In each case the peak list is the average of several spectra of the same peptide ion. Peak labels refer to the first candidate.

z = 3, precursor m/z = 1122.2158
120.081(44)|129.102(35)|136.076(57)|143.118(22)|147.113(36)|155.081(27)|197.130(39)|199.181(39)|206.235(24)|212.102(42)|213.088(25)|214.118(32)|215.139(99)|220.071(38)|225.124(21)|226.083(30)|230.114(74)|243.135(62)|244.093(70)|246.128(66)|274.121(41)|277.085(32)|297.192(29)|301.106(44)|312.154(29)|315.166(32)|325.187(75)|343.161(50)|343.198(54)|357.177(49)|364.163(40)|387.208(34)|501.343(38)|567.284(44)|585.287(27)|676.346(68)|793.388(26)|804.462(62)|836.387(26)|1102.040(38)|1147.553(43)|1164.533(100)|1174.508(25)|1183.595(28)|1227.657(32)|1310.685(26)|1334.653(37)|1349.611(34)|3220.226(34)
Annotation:
m/z 129.102: y1-H2O
m/z 136.076: Imm-Y
m/z 147.113: y1
m/z 215.139: a2
m/z 225.124: b2-H2O
m/z 243.135: b2
m/z 312.154: int PDV
m/z 343.161: int VNE
m/z 357.177: int NEI
m/z 501.343: y4
m/z 567.284: b5-H2O
m/z 585.287: b5
m/z 804.462: y7
m/z 1102.040: y19 2+
m/z 1183.595: y20 2+
m/z 1310.685: y11
Peptide call: EIVNEIATEYPDVELAHMYIDN[+0.9840]ATMQLIK (good)
PTMs: deamidation on N22
Chemical formula: C149H234N34O50S2
Calculated mass: 3363.6254 Da

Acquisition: The sample under study is from Escherichia coli. The data were collected using HCD fragmentation.